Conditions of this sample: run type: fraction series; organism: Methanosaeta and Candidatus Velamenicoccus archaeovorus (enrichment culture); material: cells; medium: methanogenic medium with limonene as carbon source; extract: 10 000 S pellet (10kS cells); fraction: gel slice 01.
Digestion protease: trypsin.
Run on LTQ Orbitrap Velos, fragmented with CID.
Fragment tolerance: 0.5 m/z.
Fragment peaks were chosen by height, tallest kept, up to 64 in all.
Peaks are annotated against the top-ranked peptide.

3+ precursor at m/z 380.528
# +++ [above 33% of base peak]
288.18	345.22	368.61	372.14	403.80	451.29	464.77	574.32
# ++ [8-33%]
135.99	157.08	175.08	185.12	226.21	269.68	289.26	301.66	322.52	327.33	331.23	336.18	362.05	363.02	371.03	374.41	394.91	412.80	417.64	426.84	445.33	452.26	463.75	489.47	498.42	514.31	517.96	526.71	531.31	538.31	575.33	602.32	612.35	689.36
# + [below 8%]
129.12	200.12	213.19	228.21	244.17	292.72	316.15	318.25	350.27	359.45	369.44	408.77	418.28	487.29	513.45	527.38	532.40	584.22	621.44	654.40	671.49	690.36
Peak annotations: y1 (175.08), y2 (288.18), y3 (451.29), y3^2 (226.21), y4 (538.31), y4^2 (269.68), y5^2 (327.33), y8^2 (498.42), y9^2 (526.71), b4 (372.14), b5 (487.29), b5^2 (244.17), b6 (602.32), b6^2 (301.66), b7 (689.36), b7^2 (345.22), b8^2 (426.84), y1-H2O (157.08), b7-H2O^2 (336.18), imm. Y (135.99), y3+i (452.26), b7+i (690.36)
Peptide call: SGKVDDSYIR (confidence 0.99)
PTMs: none
Molecular formula: C48H78N14O18
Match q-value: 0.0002
Neutral mass: 1138.562 Da
Residues the ladder does not order: K3-V4